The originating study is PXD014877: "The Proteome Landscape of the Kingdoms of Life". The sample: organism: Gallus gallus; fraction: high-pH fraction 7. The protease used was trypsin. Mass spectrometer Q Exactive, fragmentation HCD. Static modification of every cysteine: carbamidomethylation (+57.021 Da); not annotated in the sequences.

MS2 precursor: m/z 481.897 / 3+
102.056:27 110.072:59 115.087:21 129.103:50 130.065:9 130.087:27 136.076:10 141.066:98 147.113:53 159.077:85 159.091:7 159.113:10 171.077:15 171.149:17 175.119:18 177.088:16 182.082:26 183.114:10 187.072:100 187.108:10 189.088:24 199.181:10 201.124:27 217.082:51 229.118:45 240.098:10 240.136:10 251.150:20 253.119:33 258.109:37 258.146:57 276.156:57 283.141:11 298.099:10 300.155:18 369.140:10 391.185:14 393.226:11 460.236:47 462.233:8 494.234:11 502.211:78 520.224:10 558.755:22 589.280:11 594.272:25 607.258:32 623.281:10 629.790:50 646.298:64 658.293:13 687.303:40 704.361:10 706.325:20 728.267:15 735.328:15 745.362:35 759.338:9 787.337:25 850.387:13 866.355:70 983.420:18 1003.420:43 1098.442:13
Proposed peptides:
#1 VVEEHLDAEM[Oxidation]QK (prob. 90%)
Modifications: oxidation on M10
Calculated monoisotopic mass: 1442.6711 Da
Intensity explained: 19%
Backbone bonds with an ion: 4 of 11
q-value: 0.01
Neutral mass: 1442.669 Da
Order not fixed by the main ion series: H5-Q11
Peak annotations: [(102.056, "imm E"), (110.072, "imm H"), (129.103, "y1-H2O"), (130.087, "y1-NH3"), (147.113, "y1"), (171.149, "a2"), (258.146, "y2-NH3"), (462.233, "y8-CH4SO^2+"), (494.234, "y8^2+"), (558.755, "y9^2+"), (623.281, "y10^2+")]
Probable second peptide in the scan: ADAALHCVSEDEK (3+, m/z 482.22): b2 187.072, b3 258.109, y2 276.156, y3 391.185, y4 520.224, y5 607.258, y6 706.325, y7 866.355, y8 1003.420